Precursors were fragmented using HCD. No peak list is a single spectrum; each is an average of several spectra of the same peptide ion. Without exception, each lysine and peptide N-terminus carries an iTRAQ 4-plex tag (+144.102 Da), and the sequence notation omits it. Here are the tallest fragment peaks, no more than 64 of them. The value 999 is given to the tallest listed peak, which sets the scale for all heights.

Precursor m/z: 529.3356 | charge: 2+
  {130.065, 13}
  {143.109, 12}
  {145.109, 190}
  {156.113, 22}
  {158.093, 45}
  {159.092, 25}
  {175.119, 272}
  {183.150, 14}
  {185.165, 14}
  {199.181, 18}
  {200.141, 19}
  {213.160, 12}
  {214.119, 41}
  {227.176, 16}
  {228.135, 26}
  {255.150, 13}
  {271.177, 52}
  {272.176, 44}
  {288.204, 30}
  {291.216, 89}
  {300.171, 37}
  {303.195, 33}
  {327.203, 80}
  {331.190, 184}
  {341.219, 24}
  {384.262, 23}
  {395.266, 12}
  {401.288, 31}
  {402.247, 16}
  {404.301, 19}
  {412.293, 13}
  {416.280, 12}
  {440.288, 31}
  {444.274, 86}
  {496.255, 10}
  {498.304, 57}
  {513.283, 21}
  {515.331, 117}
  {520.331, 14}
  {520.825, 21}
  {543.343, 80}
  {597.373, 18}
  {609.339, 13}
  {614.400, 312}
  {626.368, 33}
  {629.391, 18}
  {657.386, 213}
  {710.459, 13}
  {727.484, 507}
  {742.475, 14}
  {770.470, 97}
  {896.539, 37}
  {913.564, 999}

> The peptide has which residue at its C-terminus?
Arginine, R.

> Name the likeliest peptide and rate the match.
#1 WIVNLIR (prob. 0.99)

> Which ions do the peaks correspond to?
175.119,y1
288.204,y2
401.288,y3
515.331,y4
614.400,y5
727.484,y6
331.190,b1
444.274,b2
543.343,b3
657.386,b4
770.470,b5
158.093,y1-NH3
271.177,y2-NH3
384.262,y3-NH3
498.304,y4-NH3
597.373,y5-NH3
710.459,y6-NH3
303.195,a1
416.280,a2
629.391,a4
742.475,a5
520.331,prec-H2O++
520.825,prec-NH3++
185.165,int. IV-CO
199.181,int. LI-CO
200.141,int. NL-CO
213.160,int. IV
214.119,int. VN
227.176,int. LI
228.135,int. NL
327.203,int. IVN
341.219,int. NLI
440.288,int. IVNL
159.092,Imm-W
145.109,whole tag